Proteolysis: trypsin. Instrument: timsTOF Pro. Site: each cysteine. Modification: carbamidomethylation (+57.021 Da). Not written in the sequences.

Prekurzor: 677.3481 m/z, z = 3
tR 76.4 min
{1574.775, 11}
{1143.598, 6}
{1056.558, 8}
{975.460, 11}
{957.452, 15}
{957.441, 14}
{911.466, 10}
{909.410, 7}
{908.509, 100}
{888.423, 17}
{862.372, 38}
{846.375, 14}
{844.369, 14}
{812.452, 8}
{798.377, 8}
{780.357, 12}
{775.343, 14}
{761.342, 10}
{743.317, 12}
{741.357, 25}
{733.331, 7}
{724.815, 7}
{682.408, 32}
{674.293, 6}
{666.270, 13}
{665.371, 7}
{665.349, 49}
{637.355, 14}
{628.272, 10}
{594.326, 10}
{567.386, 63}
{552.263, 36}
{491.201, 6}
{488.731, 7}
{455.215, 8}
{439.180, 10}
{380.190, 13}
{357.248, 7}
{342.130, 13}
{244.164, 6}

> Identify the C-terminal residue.
Residue: lysine (K).

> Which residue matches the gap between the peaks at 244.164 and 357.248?
Observed 113.084, residue mass 113.084, matched to leucine or isoleucine (L/I).

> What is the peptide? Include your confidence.
ITEIHM[Oxidation]FSFPEDPILPK
Match probability: 0.99
Other possibilities: none in contention

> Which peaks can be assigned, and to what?
244.16 -> y2 +PK | 357.25 -> y3 +L | 567.39 -> y5 +PI | 682.41 -> y6 +D | 908.51 -> y8 +PE | 594.33 -> b5 | 741.36 -> b6 +M[Oxidation] | 888.42 -> b7 +F | 975.46 -> b8 +S | 957.45 -> b8-H2O | 342.13 -> internal PED | 380.19 -> internal EIH | 439.18 -> internal PEDP | 455.22 -> internal EDPI | 552.26 -> internal PEDPI | 665.35 -> internal PEDPIL